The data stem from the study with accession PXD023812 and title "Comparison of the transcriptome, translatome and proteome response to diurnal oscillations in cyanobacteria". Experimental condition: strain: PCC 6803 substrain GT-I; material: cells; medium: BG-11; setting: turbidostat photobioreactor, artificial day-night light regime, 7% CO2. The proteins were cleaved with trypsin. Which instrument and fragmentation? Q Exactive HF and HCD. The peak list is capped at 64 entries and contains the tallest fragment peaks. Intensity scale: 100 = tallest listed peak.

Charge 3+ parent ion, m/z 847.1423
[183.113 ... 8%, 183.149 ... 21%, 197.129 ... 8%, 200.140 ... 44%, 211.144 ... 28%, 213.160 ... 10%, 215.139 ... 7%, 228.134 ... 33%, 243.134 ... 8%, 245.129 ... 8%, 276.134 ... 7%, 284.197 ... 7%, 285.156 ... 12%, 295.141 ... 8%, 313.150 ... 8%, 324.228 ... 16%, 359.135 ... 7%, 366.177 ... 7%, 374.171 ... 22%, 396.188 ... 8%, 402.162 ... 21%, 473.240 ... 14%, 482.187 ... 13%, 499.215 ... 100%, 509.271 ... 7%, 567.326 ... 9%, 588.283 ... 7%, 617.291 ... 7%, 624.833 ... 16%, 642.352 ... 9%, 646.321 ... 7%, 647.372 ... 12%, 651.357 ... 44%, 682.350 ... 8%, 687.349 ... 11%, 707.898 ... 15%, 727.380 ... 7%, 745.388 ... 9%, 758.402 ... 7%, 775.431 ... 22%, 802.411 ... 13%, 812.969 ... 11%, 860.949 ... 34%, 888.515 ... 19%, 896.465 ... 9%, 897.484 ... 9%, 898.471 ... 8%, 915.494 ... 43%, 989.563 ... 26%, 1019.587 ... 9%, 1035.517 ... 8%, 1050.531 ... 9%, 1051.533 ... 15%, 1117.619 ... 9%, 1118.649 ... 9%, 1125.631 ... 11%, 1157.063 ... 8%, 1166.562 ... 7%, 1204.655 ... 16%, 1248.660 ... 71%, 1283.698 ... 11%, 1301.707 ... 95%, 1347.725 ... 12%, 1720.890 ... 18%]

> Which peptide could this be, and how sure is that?
ELFQQVGIPILPSQTIQNTTALK (confident)

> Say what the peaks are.
647.372: y6; 775.431: y7; 888.515: y8; 989.563: y9; 1117.619: y10; 1204.655: y11; 1301.707: y12; 651.357: y12++; 707.898: y13++; 812.969: y15++; 243.134: b2; 646.321: b5; 745.388: b6; 802.411: b7; 915.494: b8; 1125.631: b10; 758.402: y7-NH3; 1283.698: y12-H2O; 642.352: y12-H2O++; 727.380: b6-H2O; 897.484: b8-H2O; 898.471: b8-NH3; 215.139: a2; 285.156: QVG internal; 295.141: PSQ-H2O internal; 313.150: PSQ internal; 324.228: IPI internal
Looks chimeric with: NISC[Carbamidomethyl]LVMNFDPPGND, 2+, precursor 846.87. Ions: 228.134: b2; 402.162: y4; 499.215: y5; 588.283: b5; 687.349: b6